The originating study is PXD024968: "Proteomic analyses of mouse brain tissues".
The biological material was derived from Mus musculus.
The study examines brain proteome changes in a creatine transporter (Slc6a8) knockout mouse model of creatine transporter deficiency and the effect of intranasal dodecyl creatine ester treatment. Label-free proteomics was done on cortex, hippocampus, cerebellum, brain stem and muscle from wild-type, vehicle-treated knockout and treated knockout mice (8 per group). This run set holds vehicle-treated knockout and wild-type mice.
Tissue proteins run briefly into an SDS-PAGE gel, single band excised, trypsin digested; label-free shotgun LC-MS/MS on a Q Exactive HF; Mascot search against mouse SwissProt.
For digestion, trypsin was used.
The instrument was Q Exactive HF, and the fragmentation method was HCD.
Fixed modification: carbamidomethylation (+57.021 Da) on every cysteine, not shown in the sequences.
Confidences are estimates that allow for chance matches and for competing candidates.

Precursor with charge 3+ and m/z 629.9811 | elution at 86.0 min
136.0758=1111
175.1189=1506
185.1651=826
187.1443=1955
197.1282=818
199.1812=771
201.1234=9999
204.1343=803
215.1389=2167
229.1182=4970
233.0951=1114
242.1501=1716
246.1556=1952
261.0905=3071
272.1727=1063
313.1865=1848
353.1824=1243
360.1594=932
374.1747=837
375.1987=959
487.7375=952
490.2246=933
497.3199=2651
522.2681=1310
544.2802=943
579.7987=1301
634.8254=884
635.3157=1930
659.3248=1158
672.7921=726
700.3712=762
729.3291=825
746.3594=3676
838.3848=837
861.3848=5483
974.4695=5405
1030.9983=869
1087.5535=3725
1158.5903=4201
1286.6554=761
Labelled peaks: y1 (175.1189) | a2 (201.1234) | b2 (229.1182) | internal-ME-CO (233.0951) | internal-LQ (242.1501) | y2 (246.1556) | internal-ME (261.0905) | internal-LQA (313.1865) | b3 (360.1594) | internal-LME (374.1747) | y3 (375.1987) | y8^2 (487.7375) | y4 (522.2681) | y9^2 (544.2802) | y10^2 (579.7987) | y11-H2O^2 (634.8254) | y11-NH3^2 (635.3157) | y5 (659.3248) | y12^2 (700.3712) | y6-NH3 (729.3291) | y6 (746.3594) | y7 (861.3848) | y8 (974.4695) | y9 (1087.5535) | y10 (1158.5903) | y11 (1286.6554)
Proposed peptide: DLMELQALIDSHFEAR (99%)
Modified residues: none | Formula: C82H130N22O27S | Bond coverage: 14 of 15 | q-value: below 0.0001 | Measured neutral mass: 1886.921 Da